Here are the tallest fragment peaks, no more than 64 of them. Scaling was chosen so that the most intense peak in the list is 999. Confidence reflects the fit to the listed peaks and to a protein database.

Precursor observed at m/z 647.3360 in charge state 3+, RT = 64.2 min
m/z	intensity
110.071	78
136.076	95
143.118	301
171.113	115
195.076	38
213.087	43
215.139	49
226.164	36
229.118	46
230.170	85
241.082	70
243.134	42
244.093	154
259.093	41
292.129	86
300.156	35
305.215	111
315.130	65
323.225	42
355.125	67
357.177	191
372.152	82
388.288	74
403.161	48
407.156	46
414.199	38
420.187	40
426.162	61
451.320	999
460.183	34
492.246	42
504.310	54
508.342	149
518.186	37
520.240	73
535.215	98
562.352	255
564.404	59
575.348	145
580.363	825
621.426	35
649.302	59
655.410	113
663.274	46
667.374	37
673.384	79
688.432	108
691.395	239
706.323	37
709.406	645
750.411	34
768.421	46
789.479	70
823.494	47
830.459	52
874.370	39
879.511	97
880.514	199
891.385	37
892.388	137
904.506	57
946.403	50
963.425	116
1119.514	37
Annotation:
y1 +K(+304.21): 451.320
y1^2: 226.164
y2 +E: 580.363
y3 +E: 709.406
y5 +GL: 879.511
b2 +ID: 229.118
b3 +Q: 357.177
b4 +Y: 520.240
b8: 891.385
y2-H2O: 562.352
y3-H2O: 691.395
a4: 492.246
AV-CO internal: 143.118
AV internal: 171.113
LE-CO internal: 215.139
EE-H2O internal: 241.082
LE internal: 243.134
DQ internal: 244.093
EE internal: 259.093
QY internal: 292.129
GLE internal: 300.156
GADA internal: 315.130
QGAD internal: 372.152
DQY internal: 407.156
QYQ internal: 420.187
DQYQ internal: 535.215
Y immonium: 136.076
cleaved tag: 305.215
Candidates: {"IDQYQGADAVGLEEK(+304.21)": 0.99}
Mods: a TMTpro tag on K15; Formula: C78[13C]7H135N19[15N]2O30; Precursor error: +0.1 ppm; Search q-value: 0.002; Protein match: Thioredoxin-like protein 1 (Txnl1, Q920J4); Taxon: Rattus norvegicus; Precursor neutral mass: 1938.986 Da; Order not fixed by the main ion series: I1-D2, Q5-D8, A9-V10, G11-L12

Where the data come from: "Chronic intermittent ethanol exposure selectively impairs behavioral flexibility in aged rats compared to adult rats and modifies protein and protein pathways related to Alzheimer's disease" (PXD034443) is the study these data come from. The sample under study is from Rattus norvegicus. Proteolytic enzyme: trypsin. Which instrument? Q Exactive HF.